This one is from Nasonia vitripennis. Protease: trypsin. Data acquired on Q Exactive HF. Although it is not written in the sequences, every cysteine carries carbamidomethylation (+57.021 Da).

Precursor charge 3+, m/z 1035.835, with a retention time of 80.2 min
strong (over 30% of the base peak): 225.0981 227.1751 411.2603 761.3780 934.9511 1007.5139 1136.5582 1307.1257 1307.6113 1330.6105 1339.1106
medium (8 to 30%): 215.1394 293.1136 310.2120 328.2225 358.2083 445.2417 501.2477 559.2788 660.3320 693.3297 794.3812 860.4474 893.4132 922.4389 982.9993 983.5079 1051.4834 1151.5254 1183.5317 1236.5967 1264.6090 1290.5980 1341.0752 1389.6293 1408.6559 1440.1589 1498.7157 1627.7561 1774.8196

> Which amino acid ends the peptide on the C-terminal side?
It is lysine (K).

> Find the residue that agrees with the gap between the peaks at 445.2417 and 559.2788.
The gap is 114.0371, which matches asparagine (N), residue mass 114.0429.

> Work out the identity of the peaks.
y23²⁺ at 1339.1106, b2 at 227.1751, y7 at 761.3780, internal-SH at 225.0981, b4-H2O at 411.2603, y9 at 1007.5139, y23-NH3²⁺ at 1330.6105, y10 at 1136.5582, y3 at 358.2083, y8 at 860.4474, b3-H2O at 310.2120, y6 at 660.3320, y25²⁺ at 1440.1589, y11 at 1264.6090, b3 at 328.2225, y20²⁺ at 1183.5317, y24²⁺ at 1389.6293, y13 at 1498.7157, y4 at 445.2417, y15 at 1774.8196, y22²⁺ at 1290.5980, y14 at 1627.7561, y20-CH4SO²⁺ at 1151.5254, internal-LT at 215.1394, y5 at 559.2788

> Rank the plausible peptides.
  LLTTPTLGYM(ox)SHFESFQEFVTTNSPNK, probability 99%

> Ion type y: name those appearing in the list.
y3, y4, y5, y6, y7, y8, y9, y10, y11, y13, y14, y15, y20, y22, y23, y24 and y25.

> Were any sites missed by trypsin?
No site was missed.

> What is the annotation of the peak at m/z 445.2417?
The m/z 445.2417 peak is y4, meaning the last 4 residues (SPNK), charge 1+.